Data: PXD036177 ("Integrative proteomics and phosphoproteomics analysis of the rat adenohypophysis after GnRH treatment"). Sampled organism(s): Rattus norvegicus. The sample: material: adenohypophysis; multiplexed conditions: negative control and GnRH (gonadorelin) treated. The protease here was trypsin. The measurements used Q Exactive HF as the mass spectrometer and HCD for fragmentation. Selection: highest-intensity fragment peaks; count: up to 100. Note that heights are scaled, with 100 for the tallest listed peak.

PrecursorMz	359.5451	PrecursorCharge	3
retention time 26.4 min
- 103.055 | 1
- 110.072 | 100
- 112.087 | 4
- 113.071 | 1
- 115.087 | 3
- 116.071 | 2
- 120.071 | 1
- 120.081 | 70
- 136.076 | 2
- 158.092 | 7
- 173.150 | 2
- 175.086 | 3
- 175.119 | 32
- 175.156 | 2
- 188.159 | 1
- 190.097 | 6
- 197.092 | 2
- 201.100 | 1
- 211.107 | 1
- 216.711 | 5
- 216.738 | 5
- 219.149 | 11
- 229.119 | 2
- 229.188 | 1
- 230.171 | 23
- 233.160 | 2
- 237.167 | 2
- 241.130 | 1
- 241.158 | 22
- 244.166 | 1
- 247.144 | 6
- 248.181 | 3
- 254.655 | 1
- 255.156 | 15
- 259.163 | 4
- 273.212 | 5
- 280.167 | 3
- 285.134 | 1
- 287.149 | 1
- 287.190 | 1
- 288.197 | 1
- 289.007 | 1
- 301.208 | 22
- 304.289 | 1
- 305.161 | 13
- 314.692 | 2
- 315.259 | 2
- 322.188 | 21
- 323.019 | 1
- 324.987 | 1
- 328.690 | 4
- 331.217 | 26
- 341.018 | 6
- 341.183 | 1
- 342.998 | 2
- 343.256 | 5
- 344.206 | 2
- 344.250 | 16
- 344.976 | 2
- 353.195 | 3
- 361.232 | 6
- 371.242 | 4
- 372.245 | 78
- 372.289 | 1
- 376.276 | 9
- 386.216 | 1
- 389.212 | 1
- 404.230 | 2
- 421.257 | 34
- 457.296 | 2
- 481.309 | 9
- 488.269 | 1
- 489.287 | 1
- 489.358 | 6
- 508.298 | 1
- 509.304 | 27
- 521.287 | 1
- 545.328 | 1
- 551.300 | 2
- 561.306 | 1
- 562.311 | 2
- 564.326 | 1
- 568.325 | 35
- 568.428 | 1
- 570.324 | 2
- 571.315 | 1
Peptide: (+229.16)-AAHFVFR
Estimated confidence: 99%
Alternative assignments: n/a
Modified residues: a TMT 6/10/11-plex tag on the N-terminus
Calculated monoisotopic mass: 1075.6130 Da
Explained intensity: 75%
Cleavages seen: 6 of 6
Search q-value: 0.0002
Measured neutral mass: 1075.613 Da
What each peak is:
mz,ion
110.072,Imm-H
112.087,Imm-R-NH3
120.081,Imm-F
158.092,y1-NH3
175.119,y1
219.149,int FV-CO
230.171,whole tag
247.144,int FV
255.156,b3++
273.212,a1
285.134,int HF
301.208,b1
305.161,y2-NH3
322.188,y2
328.690,b4++
344.250,a2
353.195,y5++
372.245,b2
404.230,y3-NH3
421.257,y3
481.309,a3
509.304,b3
551.300,y4-NH3
568.325,y4